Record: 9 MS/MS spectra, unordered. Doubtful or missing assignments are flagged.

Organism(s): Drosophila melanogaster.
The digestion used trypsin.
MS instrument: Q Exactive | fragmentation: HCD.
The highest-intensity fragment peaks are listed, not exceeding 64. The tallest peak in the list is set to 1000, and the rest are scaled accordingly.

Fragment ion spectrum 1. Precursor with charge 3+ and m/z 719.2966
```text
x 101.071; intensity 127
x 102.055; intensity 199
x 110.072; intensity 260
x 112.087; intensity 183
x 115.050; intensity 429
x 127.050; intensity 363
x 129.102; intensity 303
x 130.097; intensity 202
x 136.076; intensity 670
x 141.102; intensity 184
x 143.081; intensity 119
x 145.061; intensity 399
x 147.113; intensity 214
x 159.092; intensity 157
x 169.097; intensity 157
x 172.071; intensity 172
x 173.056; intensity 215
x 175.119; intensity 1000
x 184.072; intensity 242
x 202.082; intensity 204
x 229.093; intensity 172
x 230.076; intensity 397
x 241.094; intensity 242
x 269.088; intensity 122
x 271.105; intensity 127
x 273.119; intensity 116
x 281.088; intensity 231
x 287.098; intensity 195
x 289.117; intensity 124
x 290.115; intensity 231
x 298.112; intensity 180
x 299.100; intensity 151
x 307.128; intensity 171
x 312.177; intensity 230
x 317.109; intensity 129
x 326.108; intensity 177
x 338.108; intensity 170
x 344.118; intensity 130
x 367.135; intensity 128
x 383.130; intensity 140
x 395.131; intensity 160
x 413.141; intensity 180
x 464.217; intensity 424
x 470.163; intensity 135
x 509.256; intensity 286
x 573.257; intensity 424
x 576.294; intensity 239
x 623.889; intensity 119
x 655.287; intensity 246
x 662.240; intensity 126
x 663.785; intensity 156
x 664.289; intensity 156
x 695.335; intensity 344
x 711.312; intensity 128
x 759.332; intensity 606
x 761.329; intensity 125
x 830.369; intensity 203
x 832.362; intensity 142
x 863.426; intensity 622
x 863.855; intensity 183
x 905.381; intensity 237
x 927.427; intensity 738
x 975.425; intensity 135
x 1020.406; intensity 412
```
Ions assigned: 175.119 is y1 | 312.177 is y2 | 573.257 is y4 | 759.332 is y5 | 830.369 is y6 | 927.427 is y7 | 464.217 is y7++ | 663.785 is y12++ | 115.050 is b2 | 230.076 is b3 | 287.098 is b4 | 344.118 is b5 | 509.256 is y4-CH4SO | 695.335 is y5-CH4SO | 863.426 is y7-CH4SO | 655.287 is y12-NH3++ | 269.088 is b4-H2O | 326.108 is b5-H2O | 413.141 is b6-H2O | 470.163 is b7-H2O | 202.082 is a3 | 127.050 is int. GS-H2O | 141.102 is int. PA-CO | 145.061 is int. GS | 169.097 is int. PA | 172.071 is int. GN | 173.056 is int. GN[Deamidated] | 229.093 is int. NN | 317.109 is int. N[Deamidated]GGS | 110.072 is Imm-H | 112.087 is Imm-R-NH3 | 159.092 is Imm-W | 664.289 is y12++ isotope
Proposed peptide: GGN[Deamidated]GGSGGGGGNGGGNNPAWNM[Oxidation]HR
Conf.: 0.65
Other possibilities: GGNGGSGGGGGN[Deamidated]GGGNNPAWNM[Oxidation]HR, 0.15

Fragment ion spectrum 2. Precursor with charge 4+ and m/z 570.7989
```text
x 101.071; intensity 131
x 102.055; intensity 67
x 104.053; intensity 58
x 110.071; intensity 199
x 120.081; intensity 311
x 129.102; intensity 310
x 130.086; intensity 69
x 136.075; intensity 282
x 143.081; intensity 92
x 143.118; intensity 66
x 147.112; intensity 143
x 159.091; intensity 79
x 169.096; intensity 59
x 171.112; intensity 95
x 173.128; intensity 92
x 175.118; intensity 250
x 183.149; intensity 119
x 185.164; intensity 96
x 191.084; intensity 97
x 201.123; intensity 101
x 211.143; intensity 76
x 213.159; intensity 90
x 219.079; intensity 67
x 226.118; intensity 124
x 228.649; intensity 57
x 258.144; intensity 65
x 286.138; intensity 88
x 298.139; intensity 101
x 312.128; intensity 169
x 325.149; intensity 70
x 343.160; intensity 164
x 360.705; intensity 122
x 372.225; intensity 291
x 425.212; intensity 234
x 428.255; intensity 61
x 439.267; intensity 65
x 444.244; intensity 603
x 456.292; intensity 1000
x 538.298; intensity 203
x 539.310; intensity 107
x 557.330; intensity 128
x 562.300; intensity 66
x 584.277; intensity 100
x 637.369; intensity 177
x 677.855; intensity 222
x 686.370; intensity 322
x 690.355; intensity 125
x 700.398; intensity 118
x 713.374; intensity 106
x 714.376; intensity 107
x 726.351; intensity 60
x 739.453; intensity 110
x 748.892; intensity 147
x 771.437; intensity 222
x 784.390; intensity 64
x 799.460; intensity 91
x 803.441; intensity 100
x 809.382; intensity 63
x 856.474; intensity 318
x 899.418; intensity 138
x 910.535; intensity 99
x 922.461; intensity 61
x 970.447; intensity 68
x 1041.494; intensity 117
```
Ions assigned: 175.118 is y1 | 456.292 is y4 | 228.649 is y4++ | 771.437 is y7 | 677.855 is y12++ | 713.374 is y13++ | 748.892 is y14++ | 312.128 is b3 | 425.212 is b4 | 538.298 is b5 | 637.369 is b6 | 439.267 is y4-NH3 | 104.053 is Imm-M | 110.071 is Imm-H
Proposed peptide: SSHLIVM[Oxidation]AATNRPN[Deamidated]SIDPALR
Conf.: 0.55
Other possibilities: SSHLIVM[Oxidation]AATN[Deamidated]RPNSIDPALR, 0.40

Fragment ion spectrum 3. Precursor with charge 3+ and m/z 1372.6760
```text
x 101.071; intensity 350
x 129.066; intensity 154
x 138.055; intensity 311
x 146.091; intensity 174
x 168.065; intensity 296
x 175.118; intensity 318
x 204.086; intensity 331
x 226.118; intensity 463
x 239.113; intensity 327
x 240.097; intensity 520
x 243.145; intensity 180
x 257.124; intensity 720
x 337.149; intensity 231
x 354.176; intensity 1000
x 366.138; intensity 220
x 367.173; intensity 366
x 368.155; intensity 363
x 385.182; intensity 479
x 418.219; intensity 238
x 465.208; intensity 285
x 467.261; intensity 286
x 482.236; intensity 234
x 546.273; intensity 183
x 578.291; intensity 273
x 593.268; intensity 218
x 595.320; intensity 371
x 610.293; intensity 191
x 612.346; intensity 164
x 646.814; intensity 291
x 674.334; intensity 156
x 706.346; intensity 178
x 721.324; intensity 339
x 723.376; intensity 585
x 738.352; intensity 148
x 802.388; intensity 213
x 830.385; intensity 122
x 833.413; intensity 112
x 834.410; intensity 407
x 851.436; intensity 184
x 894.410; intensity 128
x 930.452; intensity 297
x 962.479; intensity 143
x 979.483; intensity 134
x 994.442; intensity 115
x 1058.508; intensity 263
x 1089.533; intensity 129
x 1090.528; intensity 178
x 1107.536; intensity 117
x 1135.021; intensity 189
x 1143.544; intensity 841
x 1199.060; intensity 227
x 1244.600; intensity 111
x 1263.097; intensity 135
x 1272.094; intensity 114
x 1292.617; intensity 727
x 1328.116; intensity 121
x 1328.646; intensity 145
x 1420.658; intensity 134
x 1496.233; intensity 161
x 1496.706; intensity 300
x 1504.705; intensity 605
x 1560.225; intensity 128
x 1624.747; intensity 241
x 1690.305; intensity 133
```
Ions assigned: 175.118 is y1 | 418.219 is y3 | 546.273 is y4 | 674.334 is y5 | 802.388 is y6 | 930.452 is y7 | 1058.508 is y8 | 1292.617 is y10 | 646.814 is y10++ | 1143.544 is y18++ | 257.124 is b2 | 385.182 is b3 | 482.236 is b4 | 610.293 is b5 | 738.352 is b6 | 851.436 is b7 | 979.483 is b8 | 830.385 is y13-NH3++ | 894.410 is y14-NH3++ | 1135.021 is y18-NH3++ | 1199.060 is y19-NH3++ | 1263.097 is y20-NH3++ | 239.113 is b2-H2O | 240.097 is b2-NH3 | 367.173 is b3-H2O | 368.155 is b3-NH3 | 465.208 is b4-NH3 | 593.268 is b5-NH3 | 721.324 is b6-NH3 | 834.410 is b7-NH3 | 1089.533 is b9-H2O | 1090.528 is b9-NH3 | 101.071 is a1 | 226.118 is int. QP | 354.176 is int. QQP | 467.261 is int. PQQL | 595.320 is int. PQQLQ | 723.376 is int. PQQLQQ
Proposed peptide: QQQPQQLQQPQQLQQPQQQQQQQPHQQQQQGWR picked at isotope +1
Conf.: 0.95

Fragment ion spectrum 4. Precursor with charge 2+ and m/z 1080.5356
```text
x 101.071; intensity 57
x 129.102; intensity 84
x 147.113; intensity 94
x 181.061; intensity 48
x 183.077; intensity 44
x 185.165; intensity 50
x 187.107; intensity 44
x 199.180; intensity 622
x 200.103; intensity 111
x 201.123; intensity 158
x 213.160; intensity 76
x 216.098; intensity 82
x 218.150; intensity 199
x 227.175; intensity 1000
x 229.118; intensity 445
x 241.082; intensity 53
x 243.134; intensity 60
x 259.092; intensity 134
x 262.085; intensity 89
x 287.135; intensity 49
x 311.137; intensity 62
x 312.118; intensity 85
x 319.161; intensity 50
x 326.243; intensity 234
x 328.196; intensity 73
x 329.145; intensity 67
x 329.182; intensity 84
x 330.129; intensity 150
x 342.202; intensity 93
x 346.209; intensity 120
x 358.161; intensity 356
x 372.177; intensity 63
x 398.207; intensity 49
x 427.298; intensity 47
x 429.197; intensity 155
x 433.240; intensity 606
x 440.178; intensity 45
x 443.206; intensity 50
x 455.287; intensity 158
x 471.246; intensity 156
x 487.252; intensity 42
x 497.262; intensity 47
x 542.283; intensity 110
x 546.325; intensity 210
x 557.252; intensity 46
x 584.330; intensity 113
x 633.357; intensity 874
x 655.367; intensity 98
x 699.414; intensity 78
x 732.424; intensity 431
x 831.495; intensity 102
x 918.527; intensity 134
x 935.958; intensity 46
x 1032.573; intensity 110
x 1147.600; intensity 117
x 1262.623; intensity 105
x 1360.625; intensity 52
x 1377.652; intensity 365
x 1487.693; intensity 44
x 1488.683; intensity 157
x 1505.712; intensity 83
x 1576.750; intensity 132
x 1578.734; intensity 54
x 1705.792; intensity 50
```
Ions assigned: 147.113 is y1 | 218.150 is y2 | 346.209 is y3 | 433.240 is y4 | 546.325 is y5 | 633.357 is y6 | 732.424 is y7 | 831.495 is y8 | 918.527 is y9 | 1032.573 is y10 | 1147.600 is y11 | 1262.623 is y12 | 1377.652 is y13 | 1505.712 is y14 | 1576.750 is y15 | 1705.792 is y16 | 227.175 is b2 | 326.243 is b3 | 455.287 is b4 | 584.330 is b5 | 655.367 is b6 | 129.102 is y1-H2O | 201.123 is y2-NH3 | 328.196 is y3-H2O | 329.182 is y3-NH3 | 1360.625 is y13-NH3 | 1487.693 is y14-H2O | 1488.683 is y14-NH3 | 199.180 is a2 | 185.165 is int. IV-CO | 187.107 is int. SV | 200.103 is int. AQ | 213.160 is int. IV | 216.098 is int. SQ | 229.118 is int. VE | 241.082 is int. EE-H2O | 259.092 is int. EE | 287.135 is int. SQA | 311.137 is int. EAQ-H2O | 312.118 is int. EEA-H2O | 329.145 is int. EAQ | 330.129 is int. EEA | 342.202 is int. IVE | 358.161 is int. VEE | 429.197 is int. VEEA | 471.246 is int. IVEE | 101.071 is Imm-Q
Proposed peptide: LIVEEAQN[Deamidated]DDNSVVSLSQAK
Conf.: 0.99
Precursor mass error: -1.3 ppm

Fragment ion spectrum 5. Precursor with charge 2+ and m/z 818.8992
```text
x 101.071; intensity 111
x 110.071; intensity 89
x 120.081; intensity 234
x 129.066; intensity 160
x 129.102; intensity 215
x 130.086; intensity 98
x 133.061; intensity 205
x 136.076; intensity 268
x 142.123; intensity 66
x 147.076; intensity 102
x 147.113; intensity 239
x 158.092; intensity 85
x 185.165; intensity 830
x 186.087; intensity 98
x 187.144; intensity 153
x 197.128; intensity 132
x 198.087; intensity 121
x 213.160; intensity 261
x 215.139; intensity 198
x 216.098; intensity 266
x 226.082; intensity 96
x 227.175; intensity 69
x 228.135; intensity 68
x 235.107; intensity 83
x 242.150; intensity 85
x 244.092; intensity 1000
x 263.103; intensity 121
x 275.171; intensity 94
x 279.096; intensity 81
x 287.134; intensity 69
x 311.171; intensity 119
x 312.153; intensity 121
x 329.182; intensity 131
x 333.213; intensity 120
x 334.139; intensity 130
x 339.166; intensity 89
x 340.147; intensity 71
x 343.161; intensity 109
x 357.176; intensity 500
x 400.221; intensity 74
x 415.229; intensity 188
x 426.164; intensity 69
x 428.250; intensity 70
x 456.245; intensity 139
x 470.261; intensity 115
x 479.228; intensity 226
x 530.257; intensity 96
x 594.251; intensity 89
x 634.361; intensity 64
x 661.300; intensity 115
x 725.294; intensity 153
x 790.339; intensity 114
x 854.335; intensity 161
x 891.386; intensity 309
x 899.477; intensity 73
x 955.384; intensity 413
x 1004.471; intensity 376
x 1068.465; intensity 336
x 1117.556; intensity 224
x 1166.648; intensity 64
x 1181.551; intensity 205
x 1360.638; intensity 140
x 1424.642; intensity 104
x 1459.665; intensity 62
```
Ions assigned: 147.113 is y1 | 275.171 is y3 | 479.228 is y5 | 594.251 is y6 | 725.294 is y7 | 854.335 is y8 | 955.384 is y9 | 1068.465 is y10 | 1181.551 is y11 | 1424.642 is y13 | 213.160 is b2 | 456.245 is b4 | 129.102 is y1-H2O | 130.086 is y1-NH3 | 415.229 is y5-CH4SO | 530.257 is y6-CH4SO | 661.300 is y7-CH4SO | 790.339 is y8-CH4SO | 891.386 is y9-CH4SO | 1004.471 is y10-CH4SO | 1117.556 is y11-CH4SO | 1360.638 is y13-CH4SO | 185.165 is a2 | 428.250 is a4 | 357.176 is int. IN[Deamidated]Q | 470.261 is int. IN[Deamidated]QI | 101.071 is Imm-Q
Proposed peptide: VIN[Deamidated]QILTEMDGM[Oxidation]GAK
Conf.: 0.90
Other possibilities: VINQ[Deamidated]ILTEMDGM[Oxidation]GAK, 0.05
Precursor mass error: -0.6 ppm

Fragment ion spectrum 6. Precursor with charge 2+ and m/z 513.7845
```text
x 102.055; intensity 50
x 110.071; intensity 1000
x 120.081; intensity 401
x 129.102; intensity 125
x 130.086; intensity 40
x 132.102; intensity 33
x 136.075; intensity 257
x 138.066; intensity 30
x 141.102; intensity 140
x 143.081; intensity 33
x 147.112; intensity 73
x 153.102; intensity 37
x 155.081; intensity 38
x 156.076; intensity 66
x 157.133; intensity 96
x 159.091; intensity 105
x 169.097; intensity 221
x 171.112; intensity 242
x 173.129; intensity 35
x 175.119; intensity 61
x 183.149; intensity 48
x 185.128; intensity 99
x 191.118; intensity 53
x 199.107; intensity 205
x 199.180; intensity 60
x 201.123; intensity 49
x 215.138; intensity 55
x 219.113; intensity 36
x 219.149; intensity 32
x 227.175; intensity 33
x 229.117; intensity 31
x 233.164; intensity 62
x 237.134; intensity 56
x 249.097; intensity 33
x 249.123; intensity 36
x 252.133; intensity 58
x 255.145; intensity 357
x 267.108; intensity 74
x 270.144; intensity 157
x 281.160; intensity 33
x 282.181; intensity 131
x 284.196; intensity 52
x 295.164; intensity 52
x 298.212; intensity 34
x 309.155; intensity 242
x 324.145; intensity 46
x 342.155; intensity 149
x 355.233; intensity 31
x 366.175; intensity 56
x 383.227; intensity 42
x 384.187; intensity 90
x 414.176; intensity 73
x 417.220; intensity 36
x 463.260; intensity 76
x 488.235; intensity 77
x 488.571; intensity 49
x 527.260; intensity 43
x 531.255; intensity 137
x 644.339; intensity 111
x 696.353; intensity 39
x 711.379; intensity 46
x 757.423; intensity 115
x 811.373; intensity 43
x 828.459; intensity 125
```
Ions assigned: 255.145 is y2 | 384.187 is y3 | 531.255 is y4 | 644.339 is y5 | 757.423 is y6 | 828.459 is y7 | 463.260 is y8++ | 199.107 is b2 | 270.144 is b3 | 383.227 is b4 | 237.134 is y2-H2O | 366.175 is y3-H2O | 252.133 is b3-H2O | 171.112 is a2 | 355.233 is a4 | 141.102 is int. PA-CO | 157.133 is int. AL-CO | 169.097 is int. PA | 185.128 is int. AL | 199.180 is int. LI-CO | 227.175 is int. LI | 249.097 is int. EH-H2O | 267.108 is int. EH | 282.181 is int. PAL | 298.212 is int. ALI | 414.176 is int. FEH | 527.260 is int. IFEH | 102.055 is Imm-E | 110.071 is Imm-H | 120.081 is Imm-F
Proposed peptide: TPALIFEHV
Conf.: 0.99
Precursor mass error: -0.1 ppm

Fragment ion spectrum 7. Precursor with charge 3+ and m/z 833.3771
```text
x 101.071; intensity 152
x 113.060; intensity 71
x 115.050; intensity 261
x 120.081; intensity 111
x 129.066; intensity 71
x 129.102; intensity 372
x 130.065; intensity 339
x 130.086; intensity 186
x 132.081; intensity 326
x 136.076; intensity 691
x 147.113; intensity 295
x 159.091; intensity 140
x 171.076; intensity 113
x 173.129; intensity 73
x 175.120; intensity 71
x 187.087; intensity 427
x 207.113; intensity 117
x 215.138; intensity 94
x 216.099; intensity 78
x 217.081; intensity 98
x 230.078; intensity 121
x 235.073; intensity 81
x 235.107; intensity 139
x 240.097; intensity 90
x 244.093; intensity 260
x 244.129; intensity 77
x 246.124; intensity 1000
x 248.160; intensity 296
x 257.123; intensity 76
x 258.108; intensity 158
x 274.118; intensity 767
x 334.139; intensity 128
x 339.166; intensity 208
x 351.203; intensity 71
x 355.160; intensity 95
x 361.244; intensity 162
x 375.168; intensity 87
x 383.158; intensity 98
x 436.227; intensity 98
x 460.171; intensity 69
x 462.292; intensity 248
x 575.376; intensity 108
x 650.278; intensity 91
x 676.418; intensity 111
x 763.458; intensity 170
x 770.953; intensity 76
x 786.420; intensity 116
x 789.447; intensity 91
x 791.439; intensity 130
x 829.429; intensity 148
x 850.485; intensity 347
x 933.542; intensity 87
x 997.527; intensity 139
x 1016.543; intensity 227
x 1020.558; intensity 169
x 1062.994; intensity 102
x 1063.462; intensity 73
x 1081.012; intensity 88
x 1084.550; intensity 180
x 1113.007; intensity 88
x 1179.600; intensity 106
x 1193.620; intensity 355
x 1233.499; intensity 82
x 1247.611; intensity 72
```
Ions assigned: 147.113 is y1 | 248.160 is y2 | 361.244 is y3 | 462.292 is y4 | 575.376 is y5 | 676.418 is y6 | 763.458 is y7 | 850.485 is y8 | 997.527 is y9 | 1084.550 is y10 | 1247.611 is y11 | 1113.007 is y20++ | 274.118 is b2 | 375.168 is b3 | 129.102 is y1-H2O | 130.086 is y1-NH3 | 1020.558 is y10-CH4SO | 1081.012 is y20-CH4SO++ | 1233.499 is b11-H2O | 246.124 is a2 | 215.138 is int. TL | 216.099 is int. DQ-CO | 217.081 is int. TD | 235.073 is int. SM[Oxidation] | 244.093 is int. DQ | 244.129 is int. KD | 460.171 is int. TDQD | 101.071 is Imm-Q | 136.076 is Imm-Y | 159.091 is Imm-W
Proposed peptide: SWTDQDSKDSTYSM[Oxidation]SSTLTLTK
Conf.: 0.99
Precursor mass error: -2.9 ppm

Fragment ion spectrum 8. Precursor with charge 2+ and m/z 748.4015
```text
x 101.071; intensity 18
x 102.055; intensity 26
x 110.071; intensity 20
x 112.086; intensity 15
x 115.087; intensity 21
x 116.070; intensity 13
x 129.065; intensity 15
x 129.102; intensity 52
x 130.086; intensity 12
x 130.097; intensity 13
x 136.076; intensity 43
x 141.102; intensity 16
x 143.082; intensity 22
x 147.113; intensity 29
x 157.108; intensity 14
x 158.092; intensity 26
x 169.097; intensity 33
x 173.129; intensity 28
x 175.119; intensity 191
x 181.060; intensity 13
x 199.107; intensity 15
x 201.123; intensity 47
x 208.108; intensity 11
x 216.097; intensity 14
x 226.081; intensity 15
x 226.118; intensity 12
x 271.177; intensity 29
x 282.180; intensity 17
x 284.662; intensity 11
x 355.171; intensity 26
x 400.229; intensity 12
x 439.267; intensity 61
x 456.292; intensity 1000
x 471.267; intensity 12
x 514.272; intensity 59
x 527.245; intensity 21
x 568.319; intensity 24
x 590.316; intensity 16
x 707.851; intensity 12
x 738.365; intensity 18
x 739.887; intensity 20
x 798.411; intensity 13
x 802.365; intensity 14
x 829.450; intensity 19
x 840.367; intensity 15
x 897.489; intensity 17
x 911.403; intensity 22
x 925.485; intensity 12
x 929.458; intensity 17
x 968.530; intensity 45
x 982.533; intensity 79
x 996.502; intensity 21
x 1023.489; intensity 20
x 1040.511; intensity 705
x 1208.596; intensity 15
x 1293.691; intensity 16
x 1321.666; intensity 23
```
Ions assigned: 175.119 is y1 | 456.292 is y4 | 982.533 is y9 | 143.082 is b2 | 514.272 is b5 | 925.485 is b9 | 1040.511 is b10 | 1208.596 is b12 | 157.108 is y1-H2O | 158.092 is y1-NH3 | 271.177 is y2-NH3 | 439.267 is y4-NH3 | 226.118 is b3-H2O | 1023.489 is b10-NH3 | 115.087 is a2 | 897.489 is a9 | 739.887 is parent-NH3++ | 141.102 is int. PA-CO | 169.097 is int. PA | 173.129 is int. SI-CO | 201.123 is int. SI | 216.097 is int. TN | 282.180 is int. PAL | 527.245 is int. PNSID | 112.086 is Imm-R-NH3
Proposed peptide: AATNRPNSIDPALR
Conf.: 0.90
Precursor mass error: -1.2 ppm

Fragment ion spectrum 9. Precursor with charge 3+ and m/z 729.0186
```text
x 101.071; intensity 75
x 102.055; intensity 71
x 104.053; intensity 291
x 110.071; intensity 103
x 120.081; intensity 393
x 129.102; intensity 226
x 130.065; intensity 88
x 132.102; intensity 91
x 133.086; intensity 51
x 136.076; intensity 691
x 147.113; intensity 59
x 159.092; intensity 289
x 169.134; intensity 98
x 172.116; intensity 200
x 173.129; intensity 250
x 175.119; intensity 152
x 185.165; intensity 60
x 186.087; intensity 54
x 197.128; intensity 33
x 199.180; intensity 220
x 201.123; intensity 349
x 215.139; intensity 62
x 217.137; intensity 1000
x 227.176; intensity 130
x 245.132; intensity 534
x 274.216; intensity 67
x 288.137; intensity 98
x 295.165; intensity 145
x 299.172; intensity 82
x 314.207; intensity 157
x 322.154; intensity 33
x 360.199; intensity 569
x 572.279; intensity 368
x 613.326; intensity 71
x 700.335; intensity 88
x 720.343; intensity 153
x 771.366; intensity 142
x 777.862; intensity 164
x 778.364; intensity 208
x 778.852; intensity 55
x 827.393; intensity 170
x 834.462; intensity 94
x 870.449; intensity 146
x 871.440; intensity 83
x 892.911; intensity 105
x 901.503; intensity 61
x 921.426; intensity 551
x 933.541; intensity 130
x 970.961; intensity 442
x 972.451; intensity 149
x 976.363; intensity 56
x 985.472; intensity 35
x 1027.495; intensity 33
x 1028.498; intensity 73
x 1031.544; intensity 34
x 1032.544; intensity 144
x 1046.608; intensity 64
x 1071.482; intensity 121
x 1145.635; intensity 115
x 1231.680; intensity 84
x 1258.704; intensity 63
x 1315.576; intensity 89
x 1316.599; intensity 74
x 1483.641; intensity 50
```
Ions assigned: 175.119 is y1 | 360.199 is y3 | 572.279 is y5 | 700.335 is y6 | 771.366 is y7 | 870.449 is y8 | 720.343 is y13++ | 777.862 is y14++ | 827.393 is y15++ | 892.911 is y16++ | 921.426 is y17++ | 970.961 is y18++ | 1027.495 is y19++ | 245.132 is b2 | 613.326 is b6-H2O | 217.137 is a2 | 186.087 is int. QG | 197.128 is int. TI-H2O | 215.139 is int. TI | 288.137 is int. VGM | 299.172 is int. VAQ | 101.071 is Imm-Q | 104.053 is Imm-M | 120.081 is Imm-F | 778.364 is y14++ isotope
Proposed peptide: MLVGMVDTIFADVAQPDQGR + a sodium ion in place of a proton (+21.982 Da) (site open)
Conf.: 0.90